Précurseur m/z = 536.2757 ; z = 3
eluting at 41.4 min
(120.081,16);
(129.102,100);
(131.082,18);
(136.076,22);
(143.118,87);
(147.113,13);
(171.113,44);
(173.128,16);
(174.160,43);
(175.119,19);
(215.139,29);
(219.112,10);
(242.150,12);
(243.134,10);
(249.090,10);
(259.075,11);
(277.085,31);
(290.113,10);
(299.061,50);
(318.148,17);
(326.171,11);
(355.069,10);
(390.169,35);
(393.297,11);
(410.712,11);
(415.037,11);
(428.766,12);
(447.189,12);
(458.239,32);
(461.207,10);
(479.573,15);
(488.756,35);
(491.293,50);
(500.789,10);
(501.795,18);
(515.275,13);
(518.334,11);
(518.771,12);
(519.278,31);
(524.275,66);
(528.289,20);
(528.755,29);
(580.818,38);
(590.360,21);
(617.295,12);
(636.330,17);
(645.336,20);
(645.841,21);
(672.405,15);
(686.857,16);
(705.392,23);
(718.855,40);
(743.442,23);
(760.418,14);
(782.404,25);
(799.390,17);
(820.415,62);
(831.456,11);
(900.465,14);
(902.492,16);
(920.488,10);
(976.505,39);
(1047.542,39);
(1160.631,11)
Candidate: AVM[+15.9949]ELAGVDDVTSKR - near certain, 99%
Chemical formula: C66H115N19O25S; Calculated monoisotopic mass: 1605.8032 Da; Precursor mass error: +1.3 ppm; Cleavages seen: 10 of 14; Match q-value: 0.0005; Residues whose order the peaks leave open: A1-V2, G7-V8, T12-K14
Peak identities: y1 175.12, y4 491.29, y5 590.36, y6 705.39, y7 820.42, y7++ 410.71, y9 976.51, y9++ 488.76, y10 1047.54, y10++ 524.28, y11 1160.63, y11++ 580.82, y12++ 645.34, y13++ 718.86, y13+++ 479.57, b2 171.11, b3 318.15, b4 447.19, y10-H2O++ 515.28, y12-H2O++ 636.33, y13-CH4SO++ 686.86, a2 143.12, EL-CO internal 215.14, EL internal 243.13, M[+15.9949]E-CO internal 249.09, M[+15.9949]E-H2O internal 259.08, M[+15.9949]E internal 277.09, M[+15.9949]EL internal 390.17, M[+15.9949]ELA internal 461.21, y12++ isotope 645.84
Probable second peptide in the scan: GIAASDGVAIAK (2+), giving y1 147.11, b3 242.15, y8 760.42, y9 831.46, y10 902.49

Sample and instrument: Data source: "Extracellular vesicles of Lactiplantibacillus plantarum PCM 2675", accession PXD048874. Proteins were digested with trypsin. Instrument | Q Exactive HF.